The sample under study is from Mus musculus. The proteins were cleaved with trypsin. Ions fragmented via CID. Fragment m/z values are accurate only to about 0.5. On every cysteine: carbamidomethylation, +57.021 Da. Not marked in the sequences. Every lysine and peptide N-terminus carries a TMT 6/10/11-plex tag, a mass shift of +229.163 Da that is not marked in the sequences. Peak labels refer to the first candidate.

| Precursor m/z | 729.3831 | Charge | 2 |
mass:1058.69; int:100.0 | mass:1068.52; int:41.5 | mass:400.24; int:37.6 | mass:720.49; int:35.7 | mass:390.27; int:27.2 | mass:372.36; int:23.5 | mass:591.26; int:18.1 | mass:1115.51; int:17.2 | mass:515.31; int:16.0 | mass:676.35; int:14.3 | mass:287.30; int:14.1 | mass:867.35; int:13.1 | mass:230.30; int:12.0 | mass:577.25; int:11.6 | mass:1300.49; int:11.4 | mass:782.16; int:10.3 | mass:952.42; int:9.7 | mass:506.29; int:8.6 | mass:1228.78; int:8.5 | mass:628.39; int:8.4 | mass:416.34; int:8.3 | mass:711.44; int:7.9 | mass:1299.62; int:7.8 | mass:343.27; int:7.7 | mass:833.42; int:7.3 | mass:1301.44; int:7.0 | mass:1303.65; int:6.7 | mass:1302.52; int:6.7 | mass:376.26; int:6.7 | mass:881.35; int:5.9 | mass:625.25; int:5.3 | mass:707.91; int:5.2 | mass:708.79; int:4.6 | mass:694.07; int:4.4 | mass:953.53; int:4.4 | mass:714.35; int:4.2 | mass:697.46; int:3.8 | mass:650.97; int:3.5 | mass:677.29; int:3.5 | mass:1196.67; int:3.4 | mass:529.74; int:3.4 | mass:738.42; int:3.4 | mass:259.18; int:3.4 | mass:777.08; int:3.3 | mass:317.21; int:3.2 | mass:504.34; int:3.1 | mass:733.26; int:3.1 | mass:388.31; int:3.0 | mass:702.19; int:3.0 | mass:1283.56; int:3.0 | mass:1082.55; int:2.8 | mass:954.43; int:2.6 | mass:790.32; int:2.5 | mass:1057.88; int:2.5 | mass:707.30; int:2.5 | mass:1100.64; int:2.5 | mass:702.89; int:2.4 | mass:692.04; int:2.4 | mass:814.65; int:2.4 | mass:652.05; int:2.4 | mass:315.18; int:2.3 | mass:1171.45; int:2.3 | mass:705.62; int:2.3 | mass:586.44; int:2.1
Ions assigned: 390.27 y4+ | 782.16 y8+ | 881.35 y9+ | 952.42 y10+ | 1115.51 y11+ | 343.27 b1+ | 506.29 b2+ | 577.25 b3+ | 676.35 b4+ | 790.32 b6+ | 953.53 b7+ | 1068.52 b8+ | 1196.67 b10+ | 1283.56 b11+ | 707.30 y7-H2O+ | 720.49 prec-H2O++ | 677.29 b4+ iso1 | 954.43 b7+ iso1
Plausible peptides:
* LYAVGGYDGASR, 0.99
Modified residues: only the fixed ones; Chemical formula: C62[13C]4H101N16[15N]O20; Mass error: +0.2 ppm; Share of listed intensity explained: 34%; Precursor neutral mass: 1456.752 Da; Stretches of unproven order: G9-A10